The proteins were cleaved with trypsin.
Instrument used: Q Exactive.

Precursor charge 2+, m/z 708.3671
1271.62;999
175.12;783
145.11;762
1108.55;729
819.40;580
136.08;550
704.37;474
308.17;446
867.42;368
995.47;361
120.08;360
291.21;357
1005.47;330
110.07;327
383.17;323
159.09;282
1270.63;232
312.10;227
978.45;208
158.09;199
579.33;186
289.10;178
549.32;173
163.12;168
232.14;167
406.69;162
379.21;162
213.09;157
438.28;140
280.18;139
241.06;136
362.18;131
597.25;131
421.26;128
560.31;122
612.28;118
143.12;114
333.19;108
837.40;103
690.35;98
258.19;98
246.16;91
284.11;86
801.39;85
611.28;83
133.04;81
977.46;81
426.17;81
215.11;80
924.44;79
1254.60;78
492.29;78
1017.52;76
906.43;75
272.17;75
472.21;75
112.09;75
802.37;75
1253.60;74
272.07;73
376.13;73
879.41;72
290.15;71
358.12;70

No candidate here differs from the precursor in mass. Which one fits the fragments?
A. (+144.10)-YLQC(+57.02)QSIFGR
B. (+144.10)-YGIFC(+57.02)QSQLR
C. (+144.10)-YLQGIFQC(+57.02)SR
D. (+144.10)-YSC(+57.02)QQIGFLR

A. Number of matched b and y ions: 13 for A, 3 for B, 7 for C and 5 for D.

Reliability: confident, 99%
Peak identities:
175.12  y1 +R
232.14  y2 +G
379.21  y3 +F
492.29  y4 +I
579.33  y5 +S
867.42  y7 +C(+57.02)Q
995.47  y8 +Q
1108.55  y9 +L
308.17  b1 +(+144.10)-Y
421.26  b2 +L
549.32  b3 +Q
837.40  b5 +C(+57.02)Q
924.44  b6 +S
158.09  y1-NH3
215.11  y2-NH3
362.18  y3-NH3
690.35  y6-NH3
977.46  y8-H2O
978.45  y8-NH3
819.40  b5-H2O
906.43  b6-H2O
280.18  a1
289.10  internal QC(+57.02)
358.12  internal C(+57.02)QS-H2O
376.13  internal C(+57.02)QS
112.09  Imm-R-NH3
120.08  Imm-F
133.04  Imm-C(cam)
136.08  Imm-Y
145.11  whole tag